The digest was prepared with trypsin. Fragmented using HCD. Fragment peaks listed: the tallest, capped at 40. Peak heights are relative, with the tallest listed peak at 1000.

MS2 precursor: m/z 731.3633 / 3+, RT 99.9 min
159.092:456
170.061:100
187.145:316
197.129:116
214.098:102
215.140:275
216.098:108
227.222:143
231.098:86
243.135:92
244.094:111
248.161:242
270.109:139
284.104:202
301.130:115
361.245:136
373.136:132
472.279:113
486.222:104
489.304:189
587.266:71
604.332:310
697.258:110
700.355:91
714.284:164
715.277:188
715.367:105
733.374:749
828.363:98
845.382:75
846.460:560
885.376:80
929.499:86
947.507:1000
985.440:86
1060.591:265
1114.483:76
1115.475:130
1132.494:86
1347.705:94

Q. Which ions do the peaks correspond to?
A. 248.161 y2 | 361.245 y3 | 489.304 y4 | 604.332 y5 | 733.374 y6 | 846.460 y7 | 947.507 y8 | 1060.591 y9 | 1347.705 y12 | 301.130 b2 | 845.382 b7 | 1132.494 b10 | 472.279 y4-NH3 | 715.367 y6-H2O | 929.499 y8-H2O | 284.104 b2-NH3 | 714.284 b6-H2O | 885.376 b8-NH3 | 985.440 b9-H2O | 1114.483 b10-H2O | 1115.475 b10-NH3 | 187.145 internal TL-CO | 197.129 internal TL-H2O | 215.140 internal TL | 216.098 internal NT | 231.098 internal TE | 243.135 internal EI | 244.094 internal DQ | 373.136 internal EDQ | 486.222 internal LEDQ | 159.092 imm(W)

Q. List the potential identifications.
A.
1. WNTDNTLGTEITLEDQLTK - firm

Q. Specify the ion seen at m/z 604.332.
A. The m/z 604.332 peak is y5, meaning the last 5 residues (DQLTK), charge 1+.

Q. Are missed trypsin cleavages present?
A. It has none.